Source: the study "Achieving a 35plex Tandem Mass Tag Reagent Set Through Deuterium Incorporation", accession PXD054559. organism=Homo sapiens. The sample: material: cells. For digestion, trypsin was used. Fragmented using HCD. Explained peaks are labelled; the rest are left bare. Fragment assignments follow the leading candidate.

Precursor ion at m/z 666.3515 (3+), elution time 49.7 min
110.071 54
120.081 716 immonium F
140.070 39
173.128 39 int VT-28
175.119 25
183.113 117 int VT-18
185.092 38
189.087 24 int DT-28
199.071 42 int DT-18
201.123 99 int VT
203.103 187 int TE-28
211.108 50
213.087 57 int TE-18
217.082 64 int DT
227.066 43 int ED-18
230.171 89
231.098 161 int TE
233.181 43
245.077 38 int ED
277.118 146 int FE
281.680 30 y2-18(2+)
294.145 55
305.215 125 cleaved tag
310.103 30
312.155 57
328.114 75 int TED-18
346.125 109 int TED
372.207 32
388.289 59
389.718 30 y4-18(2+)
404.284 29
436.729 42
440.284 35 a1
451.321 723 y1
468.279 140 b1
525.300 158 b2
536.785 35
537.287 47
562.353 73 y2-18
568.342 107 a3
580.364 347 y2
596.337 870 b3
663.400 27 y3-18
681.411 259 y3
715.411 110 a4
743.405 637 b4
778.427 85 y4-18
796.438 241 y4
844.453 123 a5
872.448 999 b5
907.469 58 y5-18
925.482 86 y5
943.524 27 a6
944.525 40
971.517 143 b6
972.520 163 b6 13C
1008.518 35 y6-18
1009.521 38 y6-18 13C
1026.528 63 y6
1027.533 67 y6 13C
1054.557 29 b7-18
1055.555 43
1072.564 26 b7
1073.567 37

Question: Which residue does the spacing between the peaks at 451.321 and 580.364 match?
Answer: A residue mass of 129.043, that of glutamate (E), matches the observed gap of 129.043.

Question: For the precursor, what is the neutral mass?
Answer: (m/z − 1.00728) × 3 = 1996.033 Da.

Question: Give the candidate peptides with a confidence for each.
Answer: [TMTpro]-YGAFEVTEDTEK[TMTpro]
Estimated confidence: 0.99